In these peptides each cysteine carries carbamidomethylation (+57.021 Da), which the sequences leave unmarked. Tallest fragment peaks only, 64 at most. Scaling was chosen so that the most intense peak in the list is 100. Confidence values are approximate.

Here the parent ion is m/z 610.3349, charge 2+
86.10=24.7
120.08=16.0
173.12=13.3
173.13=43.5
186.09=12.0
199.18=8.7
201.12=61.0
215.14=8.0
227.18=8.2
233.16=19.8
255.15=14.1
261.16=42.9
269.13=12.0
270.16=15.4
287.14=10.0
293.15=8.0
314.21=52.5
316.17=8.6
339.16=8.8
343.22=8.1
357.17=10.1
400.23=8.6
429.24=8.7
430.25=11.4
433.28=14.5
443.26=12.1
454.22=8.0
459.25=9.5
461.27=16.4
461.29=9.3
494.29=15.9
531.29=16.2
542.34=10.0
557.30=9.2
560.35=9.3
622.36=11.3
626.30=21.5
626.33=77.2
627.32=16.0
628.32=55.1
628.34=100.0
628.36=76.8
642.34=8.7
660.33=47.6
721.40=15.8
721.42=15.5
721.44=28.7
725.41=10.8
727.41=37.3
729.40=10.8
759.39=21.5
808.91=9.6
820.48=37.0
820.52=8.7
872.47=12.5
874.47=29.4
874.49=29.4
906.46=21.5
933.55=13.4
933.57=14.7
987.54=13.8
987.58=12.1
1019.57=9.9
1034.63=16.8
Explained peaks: 531.29 (y5); 660.33 (y6 +E); 759.39 (y7 +V); 906.46 (y8 +F); 227.18 (b2 +LL); 314.21 (b3 +S); 461.27 (b4 +F); 560.35 (b5 +V); 255.15 (y2-NH3); 443.26 (b4-H2O); 542.34 (b5-H2O); 199.18 (a2); 357.17 (int. STAP); 86.10 (imm L/I); 120.08 (imm F)
Likeliest peptide: LLSFVESTAPR (confidence 99%)
PTMs: none; Elemental formula: C55H90N14O17; Theoretical neutral mass: 1218.6608 Da; Matched intensity: 21%; From protein: Isoform 2 of Ankyrin repeat domain-containing protein 18A (ANKRD18A, Q8IVF6-2); Position in protein: 135-145; Organism: Homo sapiens; Neutral mass: 1218.655 Da

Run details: The sample was obtained from Homo sapiens. The sample was digested using trypsin. The measurements were made on TripleTOF 5600.